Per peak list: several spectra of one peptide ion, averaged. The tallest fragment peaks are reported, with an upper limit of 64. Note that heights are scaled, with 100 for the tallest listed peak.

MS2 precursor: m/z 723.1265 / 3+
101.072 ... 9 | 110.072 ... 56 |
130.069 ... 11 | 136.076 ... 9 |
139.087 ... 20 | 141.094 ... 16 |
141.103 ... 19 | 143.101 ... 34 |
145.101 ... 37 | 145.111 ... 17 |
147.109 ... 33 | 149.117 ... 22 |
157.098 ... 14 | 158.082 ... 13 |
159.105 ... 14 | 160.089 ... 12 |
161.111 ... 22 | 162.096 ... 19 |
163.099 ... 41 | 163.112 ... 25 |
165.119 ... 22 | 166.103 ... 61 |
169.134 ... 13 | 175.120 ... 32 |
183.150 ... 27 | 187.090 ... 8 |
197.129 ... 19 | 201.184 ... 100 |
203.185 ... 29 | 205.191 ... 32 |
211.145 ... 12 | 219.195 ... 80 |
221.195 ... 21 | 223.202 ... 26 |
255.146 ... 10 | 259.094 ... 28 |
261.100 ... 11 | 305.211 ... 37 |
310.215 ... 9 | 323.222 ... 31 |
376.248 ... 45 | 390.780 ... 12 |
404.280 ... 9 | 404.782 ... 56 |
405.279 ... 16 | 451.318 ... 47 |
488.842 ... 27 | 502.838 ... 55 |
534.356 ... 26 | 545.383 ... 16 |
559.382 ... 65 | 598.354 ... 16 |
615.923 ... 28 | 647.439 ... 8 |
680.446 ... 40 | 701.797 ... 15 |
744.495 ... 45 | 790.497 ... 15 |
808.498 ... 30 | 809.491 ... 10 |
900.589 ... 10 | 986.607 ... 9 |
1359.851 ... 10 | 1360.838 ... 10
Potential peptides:
1. (itraq8)-AK(itraq8)PVLLEPIM(ox)K(itraq8)	99%
Modified residues: an iTRAQ 8-plex tag on the N-terminus, an iTRAQ 8-plex tag on K2, oxidation on M10 and an iTRAQ 8-plex tag on K11 | Calculated monoisotopic mass: 2166.3578 Da | Matched intensity: 33% | Backbone bonds with an ion: 8 of 10 | Source protein: Elongation factor G (fusA, P0A6M8) | Protein positions: 608-618 | Protein's organism: Escherichia coli
Ions assigned:
101.072 ... 9 "none" | 110.072 ... 56 "none" |
130.069 ... 11 "none" | 136.076 ... 9 "none" |
139.087 ... 20 "none" | 141.094 ... 16 "none" |
141.103 ... 19 "none" | 143.101 ... 34 "none" |
145.101 ... 37 "none" | 145.111 ... 17 "none" |
147.109 ... 33 "none" | 149.117 ... 22 "none" |
157.098 ... 14 "none" | 158.082 ... 13 "none" |
159.105 ... 14 "none" | 160.089 ... 12 "none" |
161.111 ... 22 "none" | 162.096 ... 19 "none" |
163.099 ... 41 "none" | 163.112 ... 25 "none" |
165.119 ... 22 "none" | 166.103 ... 61 "none" |
169.134 ... 13 "none" | 175.120 ... 32 "none" |
183.150 ... 27 "none" | 187.090 ... 8 "none" |
197.129 ... 19 "none" | 201.184 ... 100 "none" |
203.185 ... 29 "none" | 205.191 ... 32 "none" |
211.145 ... 12 "none" | 219.195 ... 80 "none" |
221.195 ... 21 "none" | 223.202 ... 26 "none" |
255.146 ... 10 "none" | 259.094 ... 28 "none" |
261.100 ... 11 "none" | 305.211 ... 37 "whole tag" |
310.215 ... 9 "PVL internal" | 323.222 ... 31 "none" |
376.248 ... 45 "b1" | 390.780 ... 12 "none" |
404.280 ... 9 "none" | 404.782 ... 56 "b2^2+" |
405.279 ... 16 "b2^2+ iso1" | 451.318 ... 47 "y1" |
488.842 ... 27 "none" | 502.838 ... 55 "b4^2+" |
534.356 ... 26 "y2-CH4SO" | 545.383 ... 16 "none" |
559.382 ... 65 "b5^2+" | 598.354 ... 16 "y2" |
615.923 ... 28 "b6^2+" | 647.439 ... 8 "y3-CH4SO" |
680.446 ... 40 "b7^2+" | 701.797 ... 15 "precursor-CH4SO^3+" |
744.495 ... 45 "y4-CH4SO" | 790.497 ... 15 "none" |
808.498 ... 30 "y4" | 809.491 ... 10 "y4 iso1" |
900.589 ... 10 "none" | 986.607 ... 9 "y6-CH4SO" |
1359.851 ... 10 "none" | 1360.838 ... 10 "none"

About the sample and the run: Taxon: Escherichia coli. The experiment used HCD for fragmentation.